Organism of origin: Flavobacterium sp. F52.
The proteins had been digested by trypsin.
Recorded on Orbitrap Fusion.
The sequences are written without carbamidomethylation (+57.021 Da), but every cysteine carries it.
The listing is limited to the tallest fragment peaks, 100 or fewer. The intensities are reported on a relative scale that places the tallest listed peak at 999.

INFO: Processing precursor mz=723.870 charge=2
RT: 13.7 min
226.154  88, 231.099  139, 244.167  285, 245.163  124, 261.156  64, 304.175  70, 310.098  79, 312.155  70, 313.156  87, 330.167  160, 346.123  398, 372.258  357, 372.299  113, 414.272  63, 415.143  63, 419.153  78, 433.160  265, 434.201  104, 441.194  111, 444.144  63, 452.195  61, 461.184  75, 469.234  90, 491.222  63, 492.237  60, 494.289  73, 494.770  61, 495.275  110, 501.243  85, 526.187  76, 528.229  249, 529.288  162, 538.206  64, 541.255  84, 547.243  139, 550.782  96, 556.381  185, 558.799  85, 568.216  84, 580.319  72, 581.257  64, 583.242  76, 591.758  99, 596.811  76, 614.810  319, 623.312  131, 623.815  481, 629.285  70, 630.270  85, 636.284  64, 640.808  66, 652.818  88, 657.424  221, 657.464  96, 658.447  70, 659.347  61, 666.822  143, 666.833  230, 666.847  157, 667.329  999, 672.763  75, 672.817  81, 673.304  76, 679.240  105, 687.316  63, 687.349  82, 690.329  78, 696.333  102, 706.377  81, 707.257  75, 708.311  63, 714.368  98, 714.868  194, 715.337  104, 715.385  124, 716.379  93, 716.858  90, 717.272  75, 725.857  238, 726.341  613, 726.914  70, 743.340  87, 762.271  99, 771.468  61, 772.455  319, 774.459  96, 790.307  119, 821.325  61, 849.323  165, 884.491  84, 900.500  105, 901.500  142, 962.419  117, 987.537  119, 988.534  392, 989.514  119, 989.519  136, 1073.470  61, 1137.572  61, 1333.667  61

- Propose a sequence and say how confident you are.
  ISEESEN(deam)TALKPK
How sure: 99%

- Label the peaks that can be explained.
  244.167 (y(2)), 372.258 (y(3)), 556.381 (y(5)), 657.424 (y(6)), 772.455 (y(7)), 901.500 (y(8)), 988.534 (y(9)), 494.770 (y(9) 2+), 623.815 (y(11) 2+), 1333.667 (y(12)), 667.329 (y(12) 2+), 330.167 (b(3)), 790.307 (b(7)), 226.154 (y(2)-H2O), 550.782 (y(10)-NH3 2+), 614.810 (y(11)-H2O 2+), 312.155 (b(3)-H2O), 441.194 (b(4)-H2O), 528.229 (b(5)-H2O), 714.868 (precursor-H2O 2+), 346.123 (SEE internal), 414.272 (TALK internal), 433.160 (SEES internal)

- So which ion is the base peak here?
  m/z 667.329 is due to y(12) 2+, that is, the last 12 residues (SEESENTALKPK), charge 2+.

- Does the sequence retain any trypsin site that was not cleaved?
  No, none.

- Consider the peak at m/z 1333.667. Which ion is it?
  m/z 1333.667 is assigned as y(12), that is, the last 12 residues (SEESENTALKPK), charge 1+.

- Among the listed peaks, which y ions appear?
  y2, y3, y5, y6, y7, y8, y9, y11 and y12.